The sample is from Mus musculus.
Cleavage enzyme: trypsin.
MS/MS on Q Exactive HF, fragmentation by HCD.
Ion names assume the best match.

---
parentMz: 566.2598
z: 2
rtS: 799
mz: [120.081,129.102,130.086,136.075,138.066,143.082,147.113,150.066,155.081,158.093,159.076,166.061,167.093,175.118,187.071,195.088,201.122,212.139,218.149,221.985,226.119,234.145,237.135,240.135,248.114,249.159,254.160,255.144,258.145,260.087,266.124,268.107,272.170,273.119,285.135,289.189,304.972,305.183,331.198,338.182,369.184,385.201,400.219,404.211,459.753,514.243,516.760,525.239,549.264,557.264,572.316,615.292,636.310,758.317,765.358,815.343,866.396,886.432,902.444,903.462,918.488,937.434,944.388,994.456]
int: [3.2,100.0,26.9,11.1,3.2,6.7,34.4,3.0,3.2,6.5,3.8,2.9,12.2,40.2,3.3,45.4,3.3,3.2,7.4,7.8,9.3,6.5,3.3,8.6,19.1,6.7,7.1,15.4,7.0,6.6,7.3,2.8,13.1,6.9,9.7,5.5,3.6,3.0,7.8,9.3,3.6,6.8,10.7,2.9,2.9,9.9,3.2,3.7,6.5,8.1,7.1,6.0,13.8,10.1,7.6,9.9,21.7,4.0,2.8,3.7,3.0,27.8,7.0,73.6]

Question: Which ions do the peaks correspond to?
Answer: Imm-Y = 136.075, y1-NH3 = 158.093, a2 = 167.093, y1 = 175.118, b2 = 195.088, b3-H2O = 248.114, y2-H2O = 254.160, y2-NH3 = 255.144, b3 = 266.124, y2 = 272.170, y3-NH3 = 369.184, y5 = 636.310, y6 = 765.358, y7 = 866.396, y8 = 937.434, y9 = 994.456

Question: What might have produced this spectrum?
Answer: HGATEYSNPR (confidence 0.99)

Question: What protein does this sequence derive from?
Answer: Protein Mdm4 (Mdm4, O35618), residues 138 to 147.